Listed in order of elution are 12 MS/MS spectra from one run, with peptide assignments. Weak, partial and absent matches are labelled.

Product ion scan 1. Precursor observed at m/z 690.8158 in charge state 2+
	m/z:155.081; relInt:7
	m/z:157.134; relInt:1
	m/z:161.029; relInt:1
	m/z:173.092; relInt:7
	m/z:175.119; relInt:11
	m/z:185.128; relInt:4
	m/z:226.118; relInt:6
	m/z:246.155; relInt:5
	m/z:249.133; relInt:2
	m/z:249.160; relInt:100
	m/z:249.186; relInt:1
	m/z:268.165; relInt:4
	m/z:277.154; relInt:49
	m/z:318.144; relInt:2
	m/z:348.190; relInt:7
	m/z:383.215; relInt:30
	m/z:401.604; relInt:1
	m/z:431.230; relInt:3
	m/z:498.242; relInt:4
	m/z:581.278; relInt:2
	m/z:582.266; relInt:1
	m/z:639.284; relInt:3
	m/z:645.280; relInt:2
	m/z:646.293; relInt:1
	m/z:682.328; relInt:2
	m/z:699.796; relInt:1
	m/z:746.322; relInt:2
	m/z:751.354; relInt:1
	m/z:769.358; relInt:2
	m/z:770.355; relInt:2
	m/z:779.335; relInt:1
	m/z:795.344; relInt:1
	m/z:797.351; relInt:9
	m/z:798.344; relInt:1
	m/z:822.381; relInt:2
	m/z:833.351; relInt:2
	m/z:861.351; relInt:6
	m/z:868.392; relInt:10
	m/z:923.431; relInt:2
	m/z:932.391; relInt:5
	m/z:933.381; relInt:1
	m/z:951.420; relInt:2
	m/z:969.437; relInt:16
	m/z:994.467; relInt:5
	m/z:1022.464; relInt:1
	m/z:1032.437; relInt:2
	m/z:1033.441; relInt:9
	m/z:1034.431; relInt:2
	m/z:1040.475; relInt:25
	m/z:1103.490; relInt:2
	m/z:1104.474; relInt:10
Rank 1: YLATAS[Formyl]TM[Oxidation]DHAR
Assignment confidence: 0.90
Could also be: none found
Formula: C57H89N17O21S
Share of listed intensity explained: 86%
From protein: Myelin basic protein (Mbp, P04370)
Position in protein: 146-157
Taxon: Mus musculus
Fragment annotation:
155.081,internal-AT-H2O
157.134,internal-LA-CO
173.092,internal-AT
175.119,y1
185.128,internal-LA
246.155,y2
249.160,a2
277.154,b2
348.190,b3
383.215,y3
431.230,b4-H2O
498.242,y4
581.278,y5-CH4SO
645.280,y5
682.328,y6-CH4SO
746.322,y6
797.351,y7-CH4SO
861.351,y7
868.392,y8-CH4SO
932.391,y8
969.437,y9-CH4SO
1033.441,y9
1040.475,y10-CH4SO
1104.474,y10

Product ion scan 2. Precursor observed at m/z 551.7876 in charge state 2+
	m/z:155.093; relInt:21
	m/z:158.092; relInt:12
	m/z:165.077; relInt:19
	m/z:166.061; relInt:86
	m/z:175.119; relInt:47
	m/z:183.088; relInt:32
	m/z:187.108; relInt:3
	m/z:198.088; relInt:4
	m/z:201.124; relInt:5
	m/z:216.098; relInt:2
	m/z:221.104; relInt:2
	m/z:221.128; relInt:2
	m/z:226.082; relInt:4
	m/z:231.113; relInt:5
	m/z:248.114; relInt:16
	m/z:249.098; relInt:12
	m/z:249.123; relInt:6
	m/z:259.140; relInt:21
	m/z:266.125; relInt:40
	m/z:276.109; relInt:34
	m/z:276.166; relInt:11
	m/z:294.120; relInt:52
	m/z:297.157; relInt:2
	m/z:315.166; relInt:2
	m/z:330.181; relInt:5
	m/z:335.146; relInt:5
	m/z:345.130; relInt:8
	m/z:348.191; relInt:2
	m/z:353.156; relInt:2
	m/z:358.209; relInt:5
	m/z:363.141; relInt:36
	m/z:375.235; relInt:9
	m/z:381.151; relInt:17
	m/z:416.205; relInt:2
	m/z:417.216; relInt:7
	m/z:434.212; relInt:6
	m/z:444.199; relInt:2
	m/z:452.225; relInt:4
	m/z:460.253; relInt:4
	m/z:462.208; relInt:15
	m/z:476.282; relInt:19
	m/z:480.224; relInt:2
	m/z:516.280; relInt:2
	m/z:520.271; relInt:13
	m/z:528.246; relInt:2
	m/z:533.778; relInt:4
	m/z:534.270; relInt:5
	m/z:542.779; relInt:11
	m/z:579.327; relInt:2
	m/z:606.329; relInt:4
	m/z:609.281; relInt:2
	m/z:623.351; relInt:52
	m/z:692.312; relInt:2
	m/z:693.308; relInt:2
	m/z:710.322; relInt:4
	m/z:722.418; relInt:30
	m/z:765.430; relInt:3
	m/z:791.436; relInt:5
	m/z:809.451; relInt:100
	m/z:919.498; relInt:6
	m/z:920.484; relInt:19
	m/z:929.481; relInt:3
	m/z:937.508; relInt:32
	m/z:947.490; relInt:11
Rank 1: [Formyl]-HQSVFTVTR
Assignment confidence: 0.90
Could also be: none found
Formula: C48H75N15O15
Share of listed intensity explained: 80%
Fragment annotation:
158.092,y1-NH3
166.061,b1
175.119,y1
187.108,internal-SV
198.088,internal-QS-H2O
201.124,internal-TV
216.098,internal-QS
221.128,internal-FT-CO
231.113,internal-FT-H2O
249.123,internal-FT
259.140,y2-NH3
266.125,a2
276.109,b2-H2O
276.166,y2
294.120,b2
297.157,internal-QSV-H2O
315.166,internal-QSV
330.181,internal-VFT-H2O
348.191,internal-VFT
353.156,a3
358.209,y3-NH3
363.141,b3-H2O
375.235,y3
381.151,b3
452.225,a4
460.253,y8-H2O(2+)
462.208,b4-H2O
476.282,y4
480.224,b4
542.779,parent-H2O(2+)
606.329,y5-NH3
609.281,b5-H2O
623.351,y5
710.322,b6-H2O
722.418,y6
791.436,y7-H2O
809.451,y7
919.498,y8-H2O
920.484,y8-NH3
937.508,y8

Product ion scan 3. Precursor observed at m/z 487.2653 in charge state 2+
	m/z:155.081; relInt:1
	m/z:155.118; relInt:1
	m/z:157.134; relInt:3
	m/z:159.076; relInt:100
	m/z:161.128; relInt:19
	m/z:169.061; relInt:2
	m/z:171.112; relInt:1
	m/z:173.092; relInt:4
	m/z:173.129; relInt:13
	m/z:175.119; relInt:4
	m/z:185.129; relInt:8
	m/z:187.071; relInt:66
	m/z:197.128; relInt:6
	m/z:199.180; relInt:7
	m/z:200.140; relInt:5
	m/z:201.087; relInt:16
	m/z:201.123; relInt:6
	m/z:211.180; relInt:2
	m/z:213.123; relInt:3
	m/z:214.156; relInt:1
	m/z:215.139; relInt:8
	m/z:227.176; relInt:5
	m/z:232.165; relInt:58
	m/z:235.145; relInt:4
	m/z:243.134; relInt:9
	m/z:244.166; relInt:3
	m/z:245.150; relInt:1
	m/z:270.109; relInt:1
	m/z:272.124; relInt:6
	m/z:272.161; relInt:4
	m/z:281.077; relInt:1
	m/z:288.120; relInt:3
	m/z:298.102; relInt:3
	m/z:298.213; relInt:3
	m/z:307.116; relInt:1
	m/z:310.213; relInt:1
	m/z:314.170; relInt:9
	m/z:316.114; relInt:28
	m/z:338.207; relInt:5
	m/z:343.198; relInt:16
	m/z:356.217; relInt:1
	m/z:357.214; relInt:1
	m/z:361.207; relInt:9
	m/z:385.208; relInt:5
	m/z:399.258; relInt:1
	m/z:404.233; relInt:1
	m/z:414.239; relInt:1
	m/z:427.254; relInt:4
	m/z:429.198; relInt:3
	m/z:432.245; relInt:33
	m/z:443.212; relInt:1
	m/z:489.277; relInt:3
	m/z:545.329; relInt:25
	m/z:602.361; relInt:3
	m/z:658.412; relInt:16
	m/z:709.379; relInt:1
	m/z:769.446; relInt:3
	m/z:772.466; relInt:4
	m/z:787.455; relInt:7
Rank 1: no confident match

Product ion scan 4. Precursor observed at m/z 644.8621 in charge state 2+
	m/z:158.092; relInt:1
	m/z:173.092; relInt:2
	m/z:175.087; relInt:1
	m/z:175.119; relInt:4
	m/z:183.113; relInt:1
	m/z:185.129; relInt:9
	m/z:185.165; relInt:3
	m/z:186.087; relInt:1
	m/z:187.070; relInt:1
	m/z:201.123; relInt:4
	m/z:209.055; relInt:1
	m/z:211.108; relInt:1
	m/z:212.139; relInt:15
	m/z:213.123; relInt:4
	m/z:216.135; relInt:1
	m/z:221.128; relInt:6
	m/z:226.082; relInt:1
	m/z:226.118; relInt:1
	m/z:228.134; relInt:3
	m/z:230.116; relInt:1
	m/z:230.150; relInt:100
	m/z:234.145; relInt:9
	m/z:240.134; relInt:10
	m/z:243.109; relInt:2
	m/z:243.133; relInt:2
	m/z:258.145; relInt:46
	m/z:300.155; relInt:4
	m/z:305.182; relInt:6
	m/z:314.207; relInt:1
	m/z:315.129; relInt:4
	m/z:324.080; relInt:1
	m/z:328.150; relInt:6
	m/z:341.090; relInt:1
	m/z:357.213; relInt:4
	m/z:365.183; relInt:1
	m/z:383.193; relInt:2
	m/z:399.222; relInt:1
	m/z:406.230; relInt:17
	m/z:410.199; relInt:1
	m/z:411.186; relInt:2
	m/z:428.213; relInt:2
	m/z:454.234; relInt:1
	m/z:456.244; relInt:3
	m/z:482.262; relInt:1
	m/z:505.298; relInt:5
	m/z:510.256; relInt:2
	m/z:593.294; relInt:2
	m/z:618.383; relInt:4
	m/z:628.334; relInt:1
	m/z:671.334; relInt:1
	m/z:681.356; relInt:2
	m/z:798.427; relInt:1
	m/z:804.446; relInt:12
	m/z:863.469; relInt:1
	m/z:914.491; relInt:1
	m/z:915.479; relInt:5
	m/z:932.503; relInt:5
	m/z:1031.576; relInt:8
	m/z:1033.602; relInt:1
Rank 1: [Carbamidomethyl]-SLVQGELVTASK
Assignment confidence: 0.70
Could also be: none found
Fragment annotation:
158.092,internal-QG-CO
173.092,internal-TA
183.113,internal-VT-H2O
186.087,internal-QG
187.070,internal-GE
201.123,internal-VT
216.135,y2-H2O
228.134,internal-VQ
230.150,a2
234.145,y2
240.134,b2-H2O
243.133,internal-EL
258.145,b2
300.155,internal-GEL
305.182,y3
314.207,internal-LVT
315.129,internal-QGE
357.213,b3
399.222,internal-GELV
406.230,y4
428.213,internal-QGEL
505.298,y5
618.383,y6
671.334,b6
804.446,y8
914.491,y9-H2O
915.479,y9-NH3
932.503,y9
1031.576,y10

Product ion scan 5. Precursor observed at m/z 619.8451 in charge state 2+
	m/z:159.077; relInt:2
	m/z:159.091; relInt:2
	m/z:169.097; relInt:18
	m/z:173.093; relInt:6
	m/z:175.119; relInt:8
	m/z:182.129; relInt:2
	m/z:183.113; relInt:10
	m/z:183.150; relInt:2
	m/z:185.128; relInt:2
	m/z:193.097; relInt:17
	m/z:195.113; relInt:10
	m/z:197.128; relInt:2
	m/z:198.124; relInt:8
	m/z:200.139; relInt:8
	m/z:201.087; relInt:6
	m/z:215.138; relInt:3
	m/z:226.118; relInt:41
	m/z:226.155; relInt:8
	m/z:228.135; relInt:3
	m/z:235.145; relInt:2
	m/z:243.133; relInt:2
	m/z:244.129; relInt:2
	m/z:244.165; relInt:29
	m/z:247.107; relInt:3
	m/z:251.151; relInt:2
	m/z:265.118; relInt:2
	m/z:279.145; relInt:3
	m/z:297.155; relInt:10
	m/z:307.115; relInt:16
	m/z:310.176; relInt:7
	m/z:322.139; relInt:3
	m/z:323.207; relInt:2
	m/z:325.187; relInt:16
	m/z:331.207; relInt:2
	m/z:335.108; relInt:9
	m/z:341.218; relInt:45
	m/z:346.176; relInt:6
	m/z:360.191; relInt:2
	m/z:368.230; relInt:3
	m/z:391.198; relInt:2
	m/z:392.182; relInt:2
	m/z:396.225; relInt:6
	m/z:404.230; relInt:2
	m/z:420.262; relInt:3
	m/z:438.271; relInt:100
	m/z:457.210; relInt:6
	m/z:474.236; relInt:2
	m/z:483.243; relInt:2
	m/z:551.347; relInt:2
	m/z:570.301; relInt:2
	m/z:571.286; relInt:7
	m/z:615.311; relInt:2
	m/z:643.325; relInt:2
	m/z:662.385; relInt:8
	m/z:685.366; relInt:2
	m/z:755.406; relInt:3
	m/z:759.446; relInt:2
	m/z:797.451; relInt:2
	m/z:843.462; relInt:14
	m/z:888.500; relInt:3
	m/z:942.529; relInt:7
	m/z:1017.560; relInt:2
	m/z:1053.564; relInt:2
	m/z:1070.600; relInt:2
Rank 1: APQVYT[Formyl]IPPPK
Assignment confidence: 0.90
Could also be: none found
Formula: C59H91N13O16
Share of listed intensity explained: 69%
Fragment annotation:
169.097,b2
195.113,internal-PP
198.124,internal-PQ-CO
200.139,internal-QV-CO
215.138,internal-T[Formyl]I-CO
226.118,internal-PQ
226.155,y2-H2O
228.135,internal-QV
243.133,internal-T[Formyl]I
244.165,y2
279.145,b3-H2O
297.155,b3
323.207,y3-H2O
325.187,internal-PQV
341.218,y3
368.230,a4
391.198,internal-QVY
392.182,internal-VYT[Formyl]
396.225,b4
420.262,y4-H2O
438.271,y4
662.385,y6-H2O
843.462,y7
942.529,y8
1053.564,y9-NH3

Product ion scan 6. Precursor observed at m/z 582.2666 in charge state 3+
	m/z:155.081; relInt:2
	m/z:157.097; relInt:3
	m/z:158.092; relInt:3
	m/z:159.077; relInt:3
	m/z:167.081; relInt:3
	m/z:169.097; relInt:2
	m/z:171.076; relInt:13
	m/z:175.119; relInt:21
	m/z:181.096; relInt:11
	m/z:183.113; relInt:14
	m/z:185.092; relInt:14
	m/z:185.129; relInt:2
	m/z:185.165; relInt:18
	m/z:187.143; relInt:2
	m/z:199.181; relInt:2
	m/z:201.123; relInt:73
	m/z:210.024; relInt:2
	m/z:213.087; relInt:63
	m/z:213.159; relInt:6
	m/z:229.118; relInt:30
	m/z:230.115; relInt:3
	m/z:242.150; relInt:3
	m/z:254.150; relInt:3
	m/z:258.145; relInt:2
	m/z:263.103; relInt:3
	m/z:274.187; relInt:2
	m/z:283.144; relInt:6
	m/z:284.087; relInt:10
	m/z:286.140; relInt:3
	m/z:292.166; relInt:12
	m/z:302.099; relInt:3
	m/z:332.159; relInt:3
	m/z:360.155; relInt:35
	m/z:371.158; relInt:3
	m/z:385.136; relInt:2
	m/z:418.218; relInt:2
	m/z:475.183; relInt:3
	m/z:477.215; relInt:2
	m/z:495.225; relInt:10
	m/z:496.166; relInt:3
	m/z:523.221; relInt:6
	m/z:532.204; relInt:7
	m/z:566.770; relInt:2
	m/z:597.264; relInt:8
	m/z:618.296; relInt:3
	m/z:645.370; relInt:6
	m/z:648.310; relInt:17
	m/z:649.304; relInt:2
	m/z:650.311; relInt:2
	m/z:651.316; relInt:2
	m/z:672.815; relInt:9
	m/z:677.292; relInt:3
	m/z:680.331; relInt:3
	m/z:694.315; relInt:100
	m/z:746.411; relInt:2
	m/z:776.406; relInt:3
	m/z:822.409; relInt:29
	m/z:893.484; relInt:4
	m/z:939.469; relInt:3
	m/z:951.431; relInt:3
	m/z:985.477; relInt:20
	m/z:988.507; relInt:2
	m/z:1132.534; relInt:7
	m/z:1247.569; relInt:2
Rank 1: VEGDPDFYKPGS[Formyl]SYR
Assignment confidence: 0.45
Could also be: VEGDPDFYKPGSS[Formyl]YR (confidence 0.45)
Positional isomers that this scan does not fully resolve.
Fragment annotation (first sequence):
155.081,internal-PG
158.092,y1-NH3
175.119,y1
185.092,internal-DP-CO
201.123,a2
213.087,internal-DP
229.118,b2
258.145,a3
263.103,internal-DF
284.087,internal-EGD-H2O
286.140,b3
292.166,internal-YK
302.099,internal-EGD
360.155,internal-PDF
385.136,internal-GDPD
475.183,internal-DPDF
523.221,internal-PDFY
566.770,y9(2+)
597.264,y5
651.316,internal-PDFYK
672.815,y11(2+)
677.292,y6-NH3
694.315,y6
822.409,y7
985.477,y8
1132.534,y9
1247.569,y10

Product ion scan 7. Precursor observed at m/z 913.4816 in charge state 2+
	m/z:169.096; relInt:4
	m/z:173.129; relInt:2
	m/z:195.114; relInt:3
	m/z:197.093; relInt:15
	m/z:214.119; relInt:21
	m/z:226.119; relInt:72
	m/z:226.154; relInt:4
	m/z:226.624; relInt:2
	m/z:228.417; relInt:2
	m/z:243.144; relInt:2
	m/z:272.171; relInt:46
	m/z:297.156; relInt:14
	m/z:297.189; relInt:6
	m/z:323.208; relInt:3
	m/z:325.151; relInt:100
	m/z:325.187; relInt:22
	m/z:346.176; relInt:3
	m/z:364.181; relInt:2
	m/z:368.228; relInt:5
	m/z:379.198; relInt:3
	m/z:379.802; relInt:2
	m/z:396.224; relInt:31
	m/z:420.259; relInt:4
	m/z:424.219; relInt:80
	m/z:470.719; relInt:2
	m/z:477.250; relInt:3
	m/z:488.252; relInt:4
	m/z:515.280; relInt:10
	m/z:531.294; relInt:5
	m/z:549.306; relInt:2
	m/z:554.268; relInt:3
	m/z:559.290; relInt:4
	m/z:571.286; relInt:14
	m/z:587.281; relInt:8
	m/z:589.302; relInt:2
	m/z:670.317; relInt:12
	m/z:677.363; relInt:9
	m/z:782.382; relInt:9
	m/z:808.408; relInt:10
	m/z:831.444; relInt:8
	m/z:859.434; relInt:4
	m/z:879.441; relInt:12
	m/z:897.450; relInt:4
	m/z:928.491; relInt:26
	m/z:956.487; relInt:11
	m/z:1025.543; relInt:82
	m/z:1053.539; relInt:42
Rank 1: [Formyl]-APQVYTIPPPKEQMAK
Assignment confidence: 0.85
Could also be: none found
Formula: C83H132N20O24S
Share of listed intensity explained: 70%
Fragment annotation:
169.096,a2
195.114,internal-PP
197.093,b2
226.119,internal-PQ
226.154,internal-PK
297.156,a3
323.208,internal-PPK
325.151,b3
325.187,internal-PQV
396.224,a4
420.259,internal-PPPK
424.219,b4
477.250,y4
488.252,internal-PQVY
549.306,internal-PPPKE
559.290,a5
587.281,b5
589.302,internal-PQVYT
670.317,b6-H2O
677.363,internal-PPPKEQ
831.444,y7
928.491,y8
1025.543,y9

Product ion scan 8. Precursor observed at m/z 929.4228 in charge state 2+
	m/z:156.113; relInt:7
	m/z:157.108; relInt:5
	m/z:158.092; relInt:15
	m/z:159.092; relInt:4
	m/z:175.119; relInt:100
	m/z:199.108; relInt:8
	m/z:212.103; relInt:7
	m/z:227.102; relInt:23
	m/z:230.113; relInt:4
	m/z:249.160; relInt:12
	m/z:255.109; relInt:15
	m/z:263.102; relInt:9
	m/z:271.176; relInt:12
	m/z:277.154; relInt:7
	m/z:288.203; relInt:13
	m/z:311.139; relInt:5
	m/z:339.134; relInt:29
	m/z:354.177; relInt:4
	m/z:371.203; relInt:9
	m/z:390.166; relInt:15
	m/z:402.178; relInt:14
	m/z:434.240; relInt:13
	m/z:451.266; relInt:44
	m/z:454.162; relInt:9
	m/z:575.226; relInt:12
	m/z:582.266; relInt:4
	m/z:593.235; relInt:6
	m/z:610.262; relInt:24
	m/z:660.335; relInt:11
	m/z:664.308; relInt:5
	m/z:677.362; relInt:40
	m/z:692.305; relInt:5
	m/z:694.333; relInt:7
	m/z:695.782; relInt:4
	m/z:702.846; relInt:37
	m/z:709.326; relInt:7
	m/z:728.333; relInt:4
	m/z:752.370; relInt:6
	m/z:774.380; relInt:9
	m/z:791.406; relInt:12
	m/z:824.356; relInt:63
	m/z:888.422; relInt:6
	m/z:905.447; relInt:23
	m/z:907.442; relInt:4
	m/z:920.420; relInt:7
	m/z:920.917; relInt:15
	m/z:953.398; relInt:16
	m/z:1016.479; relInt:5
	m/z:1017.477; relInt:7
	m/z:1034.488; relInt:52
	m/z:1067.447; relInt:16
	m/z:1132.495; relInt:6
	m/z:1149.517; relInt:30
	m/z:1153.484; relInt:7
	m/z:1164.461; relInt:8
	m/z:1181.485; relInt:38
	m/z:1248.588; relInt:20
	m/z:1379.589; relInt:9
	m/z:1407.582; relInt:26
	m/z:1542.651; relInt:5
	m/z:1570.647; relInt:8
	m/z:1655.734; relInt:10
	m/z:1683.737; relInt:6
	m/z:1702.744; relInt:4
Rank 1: [Formyl]-YFDRVDENNPEYLR
Assignment confidence: 0.85
Could also be: none found
Formula: C82H116N22O28
Share of listed intensity explained: 91%
From protein: Alpha-adducin (Add1, Q9QYC0)
Position in protein: 24-37
Taxon: Mus musculus
Fragment annotation:
157.108,y1-H2O
158.092,y1-NH3
175.119,y1
199.108,internal-PE-CO
212.103,internal-NP
227.102,internal-PE
249.160,internal-YL-CO
263.102,internal-FD
271.176,y2-NH3
277.154,internal-YL
288.203,y2
311.139,a2
339.134,b2
371.203,internal-DRV
390.166,internal-PEY
434.240,y3-NH3
451.266,y3
454.162,b3
582.266,a4
593.235,b4-NH3
610.262,b4
660.335,y5-NH3
677.362,y5
692.305,b5-NH3
694.333,y11-NH3(2+)
695.782,b11-NH3(2+)
702.846,y11(2+)
709.326,b5
774.380,y6-NH3
791.406,y6
824.356,b6
888.422,y7-NH3
905.447,y7
920.420,parent-H2O(2+)
920.917,parent-NH3(2+)
953.398,b7
1016.479,y8-H2O
1034.488,y8
1067.447,b8
1132.495,y9-NH3
1149.517,y9
1153.484,a9
1164.461,b9-NH3
1181.485,b9
1248.588,y10
1379.589,a11
1407.582,b11
1542.651,a12
1570.647,b12
1655.734,a13
1683.737,b13

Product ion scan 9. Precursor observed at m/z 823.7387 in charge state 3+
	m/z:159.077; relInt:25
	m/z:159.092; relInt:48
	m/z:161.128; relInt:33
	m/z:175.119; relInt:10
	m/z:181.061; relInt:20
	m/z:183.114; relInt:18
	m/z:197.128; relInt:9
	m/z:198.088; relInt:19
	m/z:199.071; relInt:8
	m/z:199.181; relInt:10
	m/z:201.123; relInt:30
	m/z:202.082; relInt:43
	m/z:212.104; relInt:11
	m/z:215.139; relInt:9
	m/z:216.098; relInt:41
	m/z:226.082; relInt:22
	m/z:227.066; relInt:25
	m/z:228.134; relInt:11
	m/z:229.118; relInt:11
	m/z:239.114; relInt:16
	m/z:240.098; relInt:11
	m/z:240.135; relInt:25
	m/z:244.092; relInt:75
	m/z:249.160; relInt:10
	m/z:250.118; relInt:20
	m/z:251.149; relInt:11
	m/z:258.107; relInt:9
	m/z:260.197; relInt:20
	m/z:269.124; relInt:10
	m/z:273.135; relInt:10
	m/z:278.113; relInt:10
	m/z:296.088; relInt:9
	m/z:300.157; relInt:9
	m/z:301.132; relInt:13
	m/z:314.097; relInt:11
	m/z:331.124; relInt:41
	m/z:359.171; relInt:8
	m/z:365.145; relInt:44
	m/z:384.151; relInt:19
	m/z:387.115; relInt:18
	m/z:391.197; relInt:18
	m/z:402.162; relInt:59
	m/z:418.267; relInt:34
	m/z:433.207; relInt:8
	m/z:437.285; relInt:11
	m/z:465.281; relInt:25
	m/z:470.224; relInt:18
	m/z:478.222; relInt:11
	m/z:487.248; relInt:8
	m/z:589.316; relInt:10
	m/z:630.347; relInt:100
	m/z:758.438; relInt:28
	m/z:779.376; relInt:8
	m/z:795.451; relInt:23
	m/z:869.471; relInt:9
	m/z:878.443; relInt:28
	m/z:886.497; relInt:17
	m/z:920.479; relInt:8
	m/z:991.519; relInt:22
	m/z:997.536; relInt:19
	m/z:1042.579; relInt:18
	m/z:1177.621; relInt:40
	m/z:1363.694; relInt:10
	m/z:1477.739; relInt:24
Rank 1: none found

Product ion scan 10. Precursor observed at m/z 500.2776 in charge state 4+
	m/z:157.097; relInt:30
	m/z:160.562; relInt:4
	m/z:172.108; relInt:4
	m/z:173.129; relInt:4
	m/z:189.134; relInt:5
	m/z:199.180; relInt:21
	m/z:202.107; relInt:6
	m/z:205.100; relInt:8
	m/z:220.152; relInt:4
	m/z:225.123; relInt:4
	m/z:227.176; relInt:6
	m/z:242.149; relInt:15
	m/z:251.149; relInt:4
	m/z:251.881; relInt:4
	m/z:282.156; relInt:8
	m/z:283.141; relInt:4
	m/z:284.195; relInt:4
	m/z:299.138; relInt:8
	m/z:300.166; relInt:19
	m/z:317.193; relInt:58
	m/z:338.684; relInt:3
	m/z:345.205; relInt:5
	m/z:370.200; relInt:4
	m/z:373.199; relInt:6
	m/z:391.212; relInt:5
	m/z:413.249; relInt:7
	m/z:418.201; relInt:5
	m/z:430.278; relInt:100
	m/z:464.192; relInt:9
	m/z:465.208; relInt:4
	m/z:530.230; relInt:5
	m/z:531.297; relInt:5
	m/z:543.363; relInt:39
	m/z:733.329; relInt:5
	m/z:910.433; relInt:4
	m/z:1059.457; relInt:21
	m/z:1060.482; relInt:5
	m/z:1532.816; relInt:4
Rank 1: YYHLTHDELIGLLLQR[Methyl]
Assignment confidence: 0.40
Could also be: none found
Fragment annotation:
172.108,y1-NH3
189.134,y1
199.180,internal-LI-CO
227.176,internal-LI
242.149,internal-LQ
251.149,internal-HL
284.195,internal-LIG
299.138,a2
300.166,y2-NH3
317.193,y2
413.249,y3-NH3
430.278,y3
464.192,b3
530.230,b8(2+)
543.363,y4
1059.457,b8

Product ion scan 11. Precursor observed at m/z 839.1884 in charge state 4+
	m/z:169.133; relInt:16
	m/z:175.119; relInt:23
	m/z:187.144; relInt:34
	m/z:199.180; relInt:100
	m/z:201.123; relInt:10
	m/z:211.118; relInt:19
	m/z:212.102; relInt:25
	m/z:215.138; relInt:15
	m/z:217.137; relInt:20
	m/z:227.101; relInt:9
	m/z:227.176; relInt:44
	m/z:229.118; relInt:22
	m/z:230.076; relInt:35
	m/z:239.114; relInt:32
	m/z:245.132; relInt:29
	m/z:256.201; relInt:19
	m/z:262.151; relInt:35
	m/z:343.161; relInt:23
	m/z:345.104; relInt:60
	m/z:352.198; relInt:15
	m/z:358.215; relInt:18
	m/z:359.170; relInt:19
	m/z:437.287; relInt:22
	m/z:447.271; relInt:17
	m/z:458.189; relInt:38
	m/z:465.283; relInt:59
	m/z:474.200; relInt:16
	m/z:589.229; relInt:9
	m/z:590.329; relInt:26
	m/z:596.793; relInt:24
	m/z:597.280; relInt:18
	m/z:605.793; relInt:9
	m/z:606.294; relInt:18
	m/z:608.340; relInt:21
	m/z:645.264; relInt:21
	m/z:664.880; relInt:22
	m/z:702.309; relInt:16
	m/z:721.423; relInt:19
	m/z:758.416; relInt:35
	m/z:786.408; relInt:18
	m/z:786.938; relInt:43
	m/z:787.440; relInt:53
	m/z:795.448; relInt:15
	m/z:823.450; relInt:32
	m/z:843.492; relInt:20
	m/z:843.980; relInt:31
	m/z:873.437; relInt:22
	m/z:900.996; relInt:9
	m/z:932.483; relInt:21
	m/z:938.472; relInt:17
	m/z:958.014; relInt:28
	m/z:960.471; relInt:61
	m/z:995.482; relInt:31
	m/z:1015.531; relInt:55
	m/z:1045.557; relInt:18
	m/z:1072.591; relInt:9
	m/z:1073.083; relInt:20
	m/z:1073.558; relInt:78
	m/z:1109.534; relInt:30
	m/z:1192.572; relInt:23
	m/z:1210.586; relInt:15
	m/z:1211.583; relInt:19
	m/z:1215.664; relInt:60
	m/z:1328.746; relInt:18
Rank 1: IITHPNFNGNTLDNDIM[Oxidation]LIKLSS[Formyl]PATLNSR
Assignment confidence: 0.35
Could also be: none found
Fragment annotation:
175.119,y1
199.180,a2
227.176,b2
262.151,y2
343.161,internal-LDN
345.104,internal-DND
352.198,internal-ITH
359.170,y3-NH3
437.287,a4
447.271,b4-H2O
458.189,internal-LDND
465.283,b4
590.329,y5
596.793,b11-NH3(2+)
758.416,y7
795.448,a7
823.450,b7
873.437,y8
960.471,y9
1073.558,y10
1192.572,b11-NH3

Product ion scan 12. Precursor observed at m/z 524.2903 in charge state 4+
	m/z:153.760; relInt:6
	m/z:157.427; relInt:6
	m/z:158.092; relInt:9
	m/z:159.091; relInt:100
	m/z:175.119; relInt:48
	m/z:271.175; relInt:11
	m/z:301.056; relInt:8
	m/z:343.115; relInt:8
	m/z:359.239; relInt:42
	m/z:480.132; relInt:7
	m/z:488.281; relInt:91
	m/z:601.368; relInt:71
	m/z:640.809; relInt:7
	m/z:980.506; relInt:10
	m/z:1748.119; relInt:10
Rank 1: KC[Carbamidomethyl]NLHLVDIWNVIEALR isolated at M+1
Assignment confidence: 0.90
Could also be: none found
Formula: C94H153N27O25S
Share of listed intensity explained: 88%
From protein: Dystrobrevin alpha (Dtna, Q9D2N4)
Position in protein: 47-63
Taxon: Mus musculus
Fragment annotation:
158.092,y1-NH3
159.091,imm W
175.119,y1
271.175,y2-NH3
359.239,y3
488.281,y4
601.368,y5
980.506,b8

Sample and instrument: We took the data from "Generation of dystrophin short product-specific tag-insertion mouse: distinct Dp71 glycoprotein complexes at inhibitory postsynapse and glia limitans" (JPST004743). The biological material was derived from Mus musculus. The study built a mouse with a hemagglutinin (HA) tag inserted specifically into the short dystrophin product Dp71, to follow native Dp71 expression in the brain. Anti-HA pull-downs were used to find Dp71 binding partners in synaptic and glial complexes. The one run deposited comes from the tag-insertion (transgenic) mouse. The peptides come from proteins digested with trypsin. Mass spectrometer Q Exactive, fragmentation HCD.